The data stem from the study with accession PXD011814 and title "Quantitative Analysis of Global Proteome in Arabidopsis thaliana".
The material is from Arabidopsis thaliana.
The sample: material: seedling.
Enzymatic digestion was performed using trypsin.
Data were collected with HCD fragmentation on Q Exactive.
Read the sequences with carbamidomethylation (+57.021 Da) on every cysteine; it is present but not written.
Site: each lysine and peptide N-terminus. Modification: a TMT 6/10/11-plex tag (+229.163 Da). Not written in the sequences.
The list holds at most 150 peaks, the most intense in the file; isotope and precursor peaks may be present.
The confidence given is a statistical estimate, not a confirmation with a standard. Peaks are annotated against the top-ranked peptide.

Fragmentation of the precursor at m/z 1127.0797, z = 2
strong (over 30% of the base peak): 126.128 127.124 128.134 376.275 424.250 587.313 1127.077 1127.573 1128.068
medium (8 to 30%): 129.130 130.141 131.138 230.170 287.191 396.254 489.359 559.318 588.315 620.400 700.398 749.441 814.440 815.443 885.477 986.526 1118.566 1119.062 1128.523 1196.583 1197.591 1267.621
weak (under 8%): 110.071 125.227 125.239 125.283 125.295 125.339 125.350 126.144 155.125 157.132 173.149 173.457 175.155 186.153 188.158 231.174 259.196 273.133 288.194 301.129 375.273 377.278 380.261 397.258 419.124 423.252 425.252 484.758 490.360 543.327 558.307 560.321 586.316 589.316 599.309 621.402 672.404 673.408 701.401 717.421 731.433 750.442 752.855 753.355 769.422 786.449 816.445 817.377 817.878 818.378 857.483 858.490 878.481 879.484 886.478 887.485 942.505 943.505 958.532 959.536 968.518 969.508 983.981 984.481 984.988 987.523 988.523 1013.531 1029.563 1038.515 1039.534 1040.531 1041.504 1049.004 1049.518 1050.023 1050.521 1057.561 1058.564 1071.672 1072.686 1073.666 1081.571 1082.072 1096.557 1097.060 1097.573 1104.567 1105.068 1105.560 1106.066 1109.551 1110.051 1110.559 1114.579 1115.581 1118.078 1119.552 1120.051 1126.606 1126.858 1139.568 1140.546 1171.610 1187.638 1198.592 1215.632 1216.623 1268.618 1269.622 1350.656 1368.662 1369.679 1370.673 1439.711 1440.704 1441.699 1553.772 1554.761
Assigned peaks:
110.07	immonium H
126.13	tag reporter
127.12	tag reporter
128.13	tag reporter
129.13	tag reporter
130.14	tag reporter
131.14	tag reporter
230.17	tag ion
231.17	tag ion M+1
259.20	a1
273.13	HY-CO internal
287.19	b1
288.19	b1 M+1
301.13	HY internal
376.28	y1
377.28	y1 M+1
396.25	a2
397.26	a2 M+1
419.12	CEE internal
424.25	b2
425.25	b2 M+1
489.36	y2
490.36	y2 M+1
559.32	a3
560.32	a3 M+1
587.31	b3
588.32	b3 M+1
589.32	b3 M+2
599.31	b10-H2O 2+
620.40	y3
621.40	y3 M+1
672.40	a4
673.41	a4 M+1
700.40	b4
701.40	b4 M+1
731.43	y4-H2O
749.44	y4
750.44	y4 M+1
752.86	b12 2+
753.36	b12 2+ M+1
786.45	a5
814.44	b5
815.44	b5 M+1
816.45	b5 M+2
817.38	b13 2+
817.88	b13 2+ M+1
818.38	b13 2+ M+2
857.48	a6
858.49	a6 M+1
878.48	y5
879.48	y5 M+1
885.48	b6
886.48	b6 M+1
887.49	b6 M+2
958.53	a7
959.54	a7 M+1
968.52	b7-H2O
983.98	y15 2+
984.48	y15 2+ M+1
984.99	y15 2+ M+2
986.53	b7
987.52	b7 M+1
988.52	b7 M+2
1029.56	a8
1038.52	y6
1057.56	b8
1058.56	b8 M+1
1114.58	b9
1115.58	b9 M+1
1118.08	precursor-H2O 2+
1118.57	precursor-NH3 2+
1119.06	precursor-NH3 2+ M+1
1127.08	precursor 2+
1127.57	precursor 2+ M+1
1128.07	precursor 2+ M+2
1139.57	y7
1187.64	a10
1196.58	y8
1197.59	y8 M+1
1198.59	y8 M+2
1215.63	b10
1267.62	y9
1268.62	y9 M+1
1269.62	y9 M+2
1350.66	y10-H2O
1368.66	y10
1439.71	y11
1440.70	y11 M+1
1441.70	y11 M+2
Sequence: GHYLNATAGTCEEMIK (45%); else GHYLNATAGTCEEMLK (45%)
The sequence fits with Ile and with Leu.
Observed mass: 2252.145 Da